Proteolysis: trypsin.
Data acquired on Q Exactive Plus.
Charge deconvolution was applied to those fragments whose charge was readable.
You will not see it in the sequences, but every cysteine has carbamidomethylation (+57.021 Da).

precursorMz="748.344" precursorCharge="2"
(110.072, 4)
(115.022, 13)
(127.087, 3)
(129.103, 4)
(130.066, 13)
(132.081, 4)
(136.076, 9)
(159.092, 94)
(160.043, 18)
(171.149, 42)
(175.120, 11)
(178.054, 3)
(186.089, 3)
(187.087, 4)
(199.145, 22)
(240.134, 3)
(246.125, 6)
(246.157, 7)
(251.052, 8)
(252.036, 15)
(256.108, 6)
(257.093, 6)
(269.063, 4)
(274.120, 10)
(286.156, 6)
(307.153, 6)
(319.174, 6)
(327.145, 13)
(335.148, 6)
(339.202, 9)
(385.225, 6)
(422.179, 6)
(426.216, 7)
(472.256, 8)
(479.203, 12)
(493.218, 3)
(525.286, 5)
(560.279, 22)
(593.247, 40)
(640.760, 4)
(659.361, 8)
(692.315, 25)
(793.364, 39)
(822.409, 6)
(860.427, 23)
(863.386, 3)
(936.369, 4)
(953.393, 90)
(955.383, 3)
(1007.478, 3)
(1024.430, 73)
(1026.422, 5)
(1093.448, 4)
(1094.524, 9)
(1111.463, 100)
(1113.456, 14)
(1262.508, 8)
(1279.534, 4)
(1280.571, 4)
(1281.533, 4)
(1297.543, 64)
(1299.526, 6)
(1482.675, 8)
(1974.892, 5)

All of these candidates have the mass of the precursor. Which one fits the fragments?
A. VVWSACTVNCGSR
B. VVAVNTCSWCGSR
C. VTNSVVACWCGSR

Option A, VVWSACTVNCGSR. Match counts for b and y ions: 13 for A, 5 for B and 3 for C.

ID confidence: 0.99
Annotated peaks:
159.092,Imm-W
171.149,a2
175.120,y1
199.145,b2
246.125,int WS-CO
256.108,int WS-H2O
274.120,int WS
286.156,int VW
319.174,y3
385.225,b3
472.256,b4
479.203,y4
525.286,b5-H2O
593.247,y5
640.760,y11-NH3++
692.315,y6
793.364,y7
936.369,y8-NH3
953.393,y8
1024.430,y9
1093.448,y10-H2O
1111.463,y10
1279.534,y11-H2O
1297.543,y11